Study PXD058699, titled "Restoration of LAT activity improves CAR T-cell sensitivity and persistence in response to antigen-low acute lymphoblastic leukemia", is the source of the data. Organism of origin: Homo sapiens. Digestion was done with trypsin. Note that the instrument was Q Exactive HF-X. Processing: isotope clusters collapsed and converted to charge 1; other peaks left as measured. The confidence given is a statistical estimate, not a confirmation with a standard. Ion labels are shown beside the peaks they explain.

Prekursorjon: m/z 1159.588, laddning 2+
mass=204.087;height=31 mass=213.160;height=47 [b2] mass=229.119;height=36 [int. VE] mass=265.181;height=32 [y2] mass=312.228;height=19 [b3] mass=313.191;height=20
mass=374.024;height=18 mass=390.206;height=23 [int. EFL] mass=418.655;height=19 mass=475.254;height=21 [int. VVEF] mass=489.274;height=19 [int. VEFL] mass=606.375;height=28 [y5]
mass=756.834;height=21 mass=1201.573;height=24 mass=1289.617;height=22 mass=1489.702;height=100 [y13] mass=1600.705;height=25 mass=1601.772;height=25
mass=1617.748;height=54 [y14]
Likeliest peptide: IVVEFLQSNSDSTYEDLINK(+4.03) (prob. 90%)
Chemical formula: C102H156[2H]4N24O37; Matched intensity: 65%; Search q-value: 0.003; Taxon: Homo sapiens; Order not shown by the fragments: I1-V2, E4-L6, S8-E15, D16-I18, N19-K20